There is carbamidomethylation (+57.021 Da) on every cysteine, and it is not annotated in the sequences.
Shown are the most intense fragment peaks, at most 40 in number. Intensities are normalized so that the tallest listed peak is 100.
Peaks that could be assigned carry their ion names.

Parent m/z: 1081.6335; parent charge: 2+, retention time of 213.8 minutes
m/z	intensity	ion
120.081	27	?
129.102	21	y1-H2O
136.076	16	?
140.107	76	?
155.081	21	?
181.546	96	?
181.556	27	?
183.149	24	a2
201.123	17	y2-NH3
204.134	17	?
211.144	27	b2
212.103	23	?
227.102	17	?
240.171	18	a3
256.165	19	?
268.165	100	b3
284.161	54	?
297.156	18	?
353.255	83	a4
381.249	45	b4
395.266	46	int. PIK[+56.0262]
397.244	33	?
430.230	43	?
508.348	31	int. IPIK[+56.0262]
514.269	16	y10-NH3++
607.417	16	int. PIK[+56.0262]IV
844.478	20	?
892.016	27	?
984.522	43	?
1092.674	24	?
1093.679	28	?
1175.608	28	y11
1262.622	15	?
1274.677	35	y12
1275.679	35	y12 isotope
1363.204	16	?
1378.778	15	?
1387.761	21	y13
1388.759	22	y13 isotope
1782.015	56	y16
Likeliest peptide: LPGIPIK[+56.0262]IVMEAIQQASVAK (toss-up)
Neutral mass: 2161.252 Da

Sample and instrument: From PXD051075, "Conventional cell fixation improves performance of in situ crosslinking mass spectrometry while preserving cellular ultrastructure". The study covers Escherichia coli and Homo sapiens. Conditions of this sample: strain: A549; material: cells; treatment: 4% formaldehyde fixation; dose: 1 mM labeling reagent; time: 30 min labeling; medium: Ham's F-12K with 10% FBS. Protease for the digest: trypsin. Mass spectrometer Orbitrap Eclipse, fragmentation HCD.